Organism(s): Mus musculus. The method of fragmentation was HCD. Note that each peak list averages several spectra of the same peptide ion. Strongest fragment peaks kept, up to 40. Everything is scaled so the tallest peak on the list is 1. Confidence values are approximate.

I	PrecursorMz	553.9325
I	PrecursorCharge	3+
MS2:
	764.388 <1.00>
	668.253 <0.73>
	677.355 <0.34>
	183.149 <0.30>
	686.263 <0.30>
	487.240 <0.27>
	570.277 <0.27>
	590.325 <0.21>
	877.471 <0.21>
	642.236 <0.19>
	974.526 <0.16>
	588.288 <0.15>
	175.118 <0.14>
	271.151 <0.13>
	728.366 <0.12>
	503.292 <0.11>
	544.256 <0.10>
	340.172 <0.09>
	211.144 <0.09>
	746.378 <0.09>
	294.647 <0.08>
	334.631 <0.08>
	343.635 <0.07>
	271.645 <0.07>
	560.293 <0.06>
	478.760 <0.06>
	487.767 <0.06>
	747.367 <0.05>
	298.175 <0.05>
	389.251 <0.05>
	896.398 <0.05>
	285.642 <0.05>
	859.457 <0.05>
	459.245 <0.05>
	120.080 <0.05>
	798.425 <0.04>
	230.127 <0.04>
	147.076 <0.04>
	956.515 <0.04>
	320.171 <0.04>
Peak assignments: y6 (764.388), y5 (677.355), int. PI-CO (183.149), y7 (877.471), y8 (974.526), y1 (175.118), int. PI (211.144), y6-H2O (746.378), y8-H2O 2+ (478.760), y8 2+ (487.767), y6-NH3 (747.367), int. PIS (298.175), y7-H2O (859.457), y8-H2O (956.515)
Candidates, best first:
* (itraq4)-M(ox)S(ph)LNPISM(ox)ARQR [90%]
Chemical formula: C61[13C]3H115N21[15N]O23PS2
Calculated mass: 1658.7755 Da
Intensity explained: 43%
Bond coverage: 5 of 11
Stretches of unproven order: M1-N4, M8-Q11